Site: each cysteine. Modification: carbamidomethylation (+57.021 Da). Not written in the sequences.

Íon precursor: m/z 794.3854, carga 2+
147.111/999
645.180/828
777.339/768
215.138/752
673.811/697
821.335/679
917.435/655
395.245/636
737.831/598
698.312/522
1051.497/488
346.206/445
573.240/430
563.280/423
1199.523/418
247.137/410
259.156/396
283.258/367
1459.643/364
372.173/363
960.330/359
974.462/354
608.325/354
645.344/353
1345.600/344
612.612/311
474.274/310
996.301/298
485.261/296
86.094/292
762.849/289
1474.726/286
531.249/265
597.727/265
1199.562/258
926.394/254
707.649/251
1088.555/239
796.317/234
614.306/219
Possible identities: {"IEEELGSEAVYAGAK, carrying a sodium ion in place of a proton (+21.982 Da) at an undetermined site": "90%"}
Precursor neutral mass: 1586.756 Da
Ions assigned: imm(L/I) (86.094) | y1 (147.111) | a2 (215.138) | y4 (346.206) | b3 (372.173) | y6 (608.325) | b5 (614.306) | y14++ (737.831) | y9 (917.435) | y10 (974.462) | y12-NH3 (1199.562) | y13 (1345.600)

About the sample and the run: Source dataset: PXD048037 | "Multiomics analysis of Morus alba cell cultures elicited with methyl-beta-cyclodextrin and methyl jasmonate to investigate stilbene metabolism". This sample is of Morus alba origin. Sample details: material: suspension culture cells; extract: total protein, phenol extraction, tryptic digest; treatment: control (unelicited); time: 72 h. Enzyme used for proteolysis: trypsin. The instrument was 6550 iFunnel Q-TOF LC/MS, and the fragmentation method was CID.